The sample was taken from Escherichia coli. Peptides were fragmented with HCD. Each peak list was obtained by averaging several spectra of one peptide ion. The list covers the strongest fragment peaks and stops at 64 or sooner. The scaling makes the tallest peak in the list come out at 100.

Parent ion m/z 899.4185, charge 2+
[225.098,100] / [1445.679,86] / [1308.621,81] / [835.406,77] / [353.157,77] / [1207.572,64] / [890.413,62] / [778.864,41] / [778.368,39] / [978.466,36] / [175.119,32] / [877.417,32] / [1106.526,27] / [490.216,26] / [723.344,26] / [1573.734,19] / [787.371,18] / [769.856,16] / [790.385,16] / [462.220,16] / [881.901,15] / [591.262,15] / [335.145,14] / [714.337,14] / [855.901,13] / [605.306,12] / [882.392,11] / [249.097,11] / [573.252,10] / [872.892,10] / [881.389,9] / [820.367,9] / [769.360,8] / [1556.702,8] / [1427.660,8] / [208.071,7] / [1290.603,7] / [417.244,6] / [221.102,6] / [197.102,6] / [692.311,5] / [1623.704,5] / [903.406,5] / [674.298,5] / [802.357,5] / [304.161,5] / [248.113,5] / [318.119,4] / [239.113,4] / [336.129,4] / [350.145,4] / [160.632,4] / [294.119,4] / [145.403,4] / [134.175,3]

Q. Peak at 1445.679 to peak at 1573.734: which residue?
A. Gap 128.055: glutamine (Q), residue mass 128.059.

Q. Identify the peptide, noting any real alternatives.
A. SHQHTTQTSGQGMLER [almost certain, 99%]

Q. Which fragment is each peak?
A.
175.119: y1
197.102: a2
221.102: int. HT-H2O
225.098: b2
239.113: int. HT
304.161: y2
335.145: b3-H2O
336.129: b3-NH3
353.157: b3
417.244: y3
462.220: a4
490.216: b4
573.252: b5-H2O
591.262: b5
605.306: y5
674.298: b6-H2O
692.311: b6
714.337: y13-H2O(2+)
723.344: y13(2+)
778.368: y14-H2O(2+)
778.864: y14-NH3(2+)
787.371: y14(2+)
790.385: y7
802.357: b7-H2O
820.367: b7
855.901: y15(2+)
877.417: y8
890.413: prec-H2O(2+)
903.406: b8-H2O
978.466: y9
1106.526: y10
1207.572: y11
1290.603: y12-H2O
1308.621: y12
1427.660: y13-H2O
1445.679: y13
1556.702: y14-NH3
1573.734: y14
1623.704: b15

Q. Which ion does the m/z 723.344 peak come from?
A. m/z 723.344 is assigned as y13(2+), that is, the last 13 residues (HTTQTSGQGMLER), charge 2+.

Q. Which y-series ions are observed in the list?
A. y1, y2, y3, y5, y7, y8, y9, y10, y11, y12, y13, y14 and y15.

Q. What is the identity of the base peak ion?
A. m/z 225.098 is labelled b2, which refers to the first 2 residues (SH), charge 1+.

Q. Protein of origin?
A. Adenine permease AdeP (adeP, P31466), residues 2 to 17.